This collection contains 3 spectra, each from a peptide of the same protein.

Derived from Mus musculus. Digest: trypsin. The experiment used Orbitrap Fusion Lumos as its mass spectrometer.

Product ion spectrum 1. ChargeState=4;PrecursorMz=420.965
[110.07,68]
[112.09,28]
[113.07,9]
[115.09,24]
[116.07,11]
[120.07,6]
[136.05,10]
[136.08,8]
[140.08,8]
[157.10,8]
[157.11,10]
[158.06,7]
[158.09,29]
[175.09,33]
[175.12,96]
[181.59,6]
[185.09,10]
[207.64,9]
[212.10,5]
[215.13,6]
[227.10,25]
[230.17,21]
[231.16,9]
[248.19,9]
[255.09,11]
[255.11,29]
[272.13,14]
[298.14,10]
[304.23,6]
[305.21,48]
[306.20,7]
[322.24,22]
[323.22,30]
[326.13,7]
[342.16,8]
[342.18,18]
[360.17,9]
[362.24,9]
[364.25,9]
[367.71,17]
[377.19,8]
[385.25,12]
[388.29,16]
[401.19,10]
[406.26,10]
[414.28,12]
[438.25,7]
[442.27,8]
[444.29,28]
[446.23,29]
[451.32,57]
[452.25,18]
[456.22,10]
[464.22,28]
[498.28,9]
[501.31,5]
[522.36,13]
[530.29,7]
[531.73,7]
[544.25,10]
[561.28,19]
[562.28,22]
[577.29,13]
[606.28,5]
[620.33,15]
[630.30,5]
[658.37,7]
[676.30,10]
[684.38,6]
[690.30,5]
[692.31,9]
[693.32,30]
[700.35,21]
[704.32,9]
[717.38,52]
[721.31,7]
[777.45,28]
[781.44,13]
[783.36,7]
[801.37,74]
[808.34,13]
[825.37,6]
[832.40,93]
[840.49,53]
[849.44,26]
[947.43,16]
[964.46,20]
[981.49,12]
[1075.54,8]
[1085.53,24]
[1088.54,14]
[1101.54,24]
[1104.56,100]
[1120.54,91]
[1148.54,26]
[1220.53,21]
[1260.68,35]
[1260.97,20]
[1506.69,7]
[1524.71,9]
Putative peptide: [TMTpro]-RGTDDDRPSW[Oxidation]R (strong, 90%)
Fragment ions: immonium R-NH3 at 112.09; y1-H2O+ at 157.11; y1-NH3+ at 158.09; y1+ at 175.12; b1++ at 231.16; y4-H2O++ at 272.13; cleaved tag at 305.21; y2-NH3+ at 360.17; b4++ at 367.71; y2+ at 377.19; internal DRPS at 456.22; y3+ at 464.22; b2-NH3+ at 501.31; y8++ at 531.73; y4-NH3+ at 544.25; y4+ at 561.28; y5-NH3+ at 700.35; y5+ at 717.38; y6+ at 832.40; b5+ at 849.44; y7+ at 947.43; b6+ at 964.46; y10+ at 1220.53

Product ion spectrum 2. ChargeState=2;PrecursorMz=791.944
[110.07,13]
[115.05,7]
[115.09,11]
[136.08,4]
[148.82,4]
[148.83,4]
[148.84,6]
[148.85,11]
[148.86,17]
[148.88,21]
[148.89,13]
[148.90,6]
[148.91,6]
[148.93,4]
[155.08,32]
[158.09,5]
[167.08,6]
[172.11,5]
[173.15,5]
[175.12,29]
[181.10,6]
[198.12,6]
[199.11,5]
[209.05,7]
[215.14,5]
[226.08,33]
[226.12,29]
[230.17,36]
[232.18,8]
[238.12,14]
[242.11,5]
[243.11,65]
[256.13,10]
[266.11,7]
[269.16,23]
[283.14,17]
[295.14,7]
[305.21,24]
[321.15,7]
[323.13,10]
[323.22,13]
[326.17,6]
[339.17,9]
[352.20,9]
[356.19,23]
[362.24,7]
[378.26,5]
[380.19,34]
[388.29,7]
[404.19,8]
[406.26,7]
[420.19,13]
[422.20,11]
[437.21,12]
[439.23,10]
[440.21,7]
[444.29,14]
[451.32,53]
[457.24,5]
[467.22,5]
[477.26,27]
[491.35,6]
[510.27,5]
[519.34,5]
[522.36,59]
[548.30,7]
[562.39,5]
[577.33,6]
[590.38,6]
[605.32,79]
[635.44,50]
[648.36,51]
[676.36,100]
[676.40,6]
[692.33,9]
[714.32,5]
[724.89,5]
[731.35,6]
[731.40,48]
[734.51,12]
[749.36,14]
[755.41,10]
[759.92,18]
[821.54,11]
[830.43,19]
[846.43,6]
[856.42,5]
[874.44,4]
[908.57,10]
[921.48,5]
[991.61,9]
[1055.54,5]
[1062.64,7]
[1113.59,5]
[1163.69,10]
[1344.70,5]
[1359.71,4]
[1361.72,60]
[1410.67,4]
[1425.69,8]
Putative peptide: NQLTAM[Oxidation]SSVLAK[TMTpro] (very strong, 99%)
Fragment ions: b2-NH3+ at 226.08; b2+ at 243.11; cleaved tag at 305.21; b3-NH3+ at 339.17; b3+ at 356.19; b4-H2O+ at 439.23; b4-NH3+ at 440.21; y1+ at 451.32; b4+ at 457.24; b5-H2O+ at 510.27; y2+ at 522.36; y3+ at 635.44; y4+ at 734.51; y5+ at 821.54; y6+ at 908.57; y7-CH4SO+ at 991.61; y8-CH4SO+ at 1062.64; y9-CH4SO+ at 1163.69

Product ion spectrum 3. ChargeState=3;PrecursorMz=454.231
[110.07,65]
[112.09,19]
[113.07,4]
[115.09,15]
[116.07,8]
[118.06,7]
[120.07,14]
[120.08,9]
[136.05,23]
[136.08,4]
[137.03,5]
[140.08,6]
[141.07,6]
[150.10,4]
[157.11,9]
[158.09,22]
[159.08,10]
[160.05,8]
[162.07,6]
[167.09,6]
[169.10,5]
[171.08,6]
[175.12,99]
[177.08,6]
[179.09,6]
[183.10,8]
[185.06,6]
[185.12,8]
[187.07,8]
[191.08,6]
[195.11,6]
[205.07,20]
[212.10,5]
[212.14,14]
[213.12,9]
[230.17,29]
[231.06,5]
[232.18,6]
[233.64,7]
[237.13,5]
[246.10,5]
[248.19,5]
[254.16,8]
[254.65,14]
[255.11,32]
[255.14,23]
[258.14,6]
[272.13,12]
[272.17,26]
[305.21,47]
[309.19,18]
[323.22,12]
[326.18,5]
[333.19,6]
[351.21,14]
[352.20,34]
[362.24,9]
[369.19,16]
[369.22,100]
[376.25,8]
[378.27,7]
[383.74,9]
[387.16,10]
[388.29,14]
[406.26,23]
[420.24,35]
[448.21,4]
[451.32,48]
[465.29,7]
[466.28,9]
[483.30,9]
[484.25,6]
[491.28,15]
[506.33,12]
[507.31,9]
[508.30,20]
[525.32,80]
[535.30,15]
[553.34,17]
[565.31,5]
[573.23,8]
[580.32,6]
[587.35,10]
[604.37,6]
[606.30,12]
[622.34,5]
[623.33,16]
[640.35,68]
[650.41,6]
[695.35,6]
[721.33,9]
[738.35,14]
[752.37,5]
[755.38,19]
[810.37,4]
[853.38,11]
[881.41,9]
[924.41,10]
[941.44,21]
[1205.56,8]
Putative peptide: [TMTpro]-N[Deamidated]ADDDRPPR (very strong, 99%)
Fragment ions: immonium R-NH3 at 112.09; y1-H2O+ at 157.11; y1-NH3+ at 158.09; internal AD-CO at 159.08; y1+ at 175.12; y3++ at 185.12; internal AD at 187.07; internal PP at 195.11; internal DD at 231.06; y2-H2O+ at 254.16; y4-NH3++ at 254.65; y2-NH3+ at 255.14; internal DR at 272.13; y2+ at 272.17; cleaved tag at 305.21; y3-H2O+ at 351.21; y3-NH3+ at 352.20; y6-H2O++ at 369.19; y3+ at 369.22; internal DDR at 387.16; b1+ at 420.24; b2+ at 491.28; y4-NH3+ at 508.30; y4+ at 525.32; b3+ at 606.30; y5-H2O+ at 622.34; y5-NH3+ at 623.33; y5+ at 640.35; b4+ at 721.33; y6-NH3+ at 738.35; y6+ at 755.38; y7-NH3+ at 853.38; y8-NH3+ at 924.41; y8+ at 941.44

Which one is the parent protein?
Eukaryotic translation initiation factor 3 subunit A (Eif3a, P23116).

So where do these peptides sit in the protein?
NQLTAMSSVLAK (521-532), RGTDDDRPSWR (980-990), NADDDRPPR (991-999).

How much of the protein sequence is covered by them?
32 of 1344 residues (2%).